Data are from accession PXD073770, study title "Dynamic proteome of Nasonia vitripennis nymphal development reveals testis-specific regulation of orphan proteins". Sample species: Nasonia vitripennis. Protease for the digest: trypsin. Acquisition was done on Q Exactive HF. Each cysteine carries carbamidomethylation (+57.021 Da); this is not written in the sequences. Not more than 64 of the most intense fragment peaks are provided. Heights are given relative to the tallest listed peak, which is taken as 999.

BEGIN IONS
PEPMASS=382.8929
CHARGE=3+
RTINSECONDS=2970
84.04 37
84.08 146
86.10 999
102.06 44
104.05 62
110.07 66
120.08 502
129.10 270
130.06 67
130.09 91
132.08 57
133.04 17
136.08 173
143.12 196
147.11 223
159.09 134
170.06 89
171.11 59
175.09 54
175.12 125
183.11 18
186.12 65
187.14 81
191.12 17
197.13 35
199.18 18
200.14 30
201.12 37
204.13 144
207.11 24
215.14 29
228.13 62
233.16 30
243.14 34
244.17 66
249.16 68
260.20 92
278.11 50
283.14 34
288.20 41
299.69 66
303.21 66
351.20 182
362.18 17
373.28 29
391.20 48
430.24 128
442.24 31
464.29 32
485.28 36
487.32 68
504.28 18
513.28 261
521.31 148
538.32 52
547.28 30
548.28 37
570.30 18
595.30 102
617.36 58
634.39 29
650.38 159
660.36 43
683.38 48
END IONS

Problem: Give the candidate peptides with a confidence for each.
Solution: AGRVEIGLFGK (very high, 99%)

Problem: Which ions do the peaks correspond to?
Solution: 86.10 [immonium L/I]; 120.08 [immonium F]; 129.10 [y1-H2O]; 513.28 [b5]; 147.11 [y1]; 143.12 [int. IG-CO]; 351.20 [y3]; 521.31 [y5]; 84.08 [immonium K-NH3]; 204.13 [y2]; 130.09 [y1-NH3]; 186.12 [y2-H2O]; 171.11 [int. IG]; 617.36 [y6-NH3]; 538.32 [y10++]; 683.38 [b7]; 102.06 [immonium E]; 84.04 [immonium E-H2O]; 485.28 [a5]; 464.29 [y4]; 442.24 [int. GRVE]; 634.39 [y6]; 504.28 [y5-NH3]

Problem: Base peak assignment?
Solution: The signal at m/z 86.10 corresponds to immonium L/I, namely the immonium ion of leucine or isoleucine.

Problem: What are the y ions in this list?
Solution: y1, y2, y3, y4, y5, y6 and y10.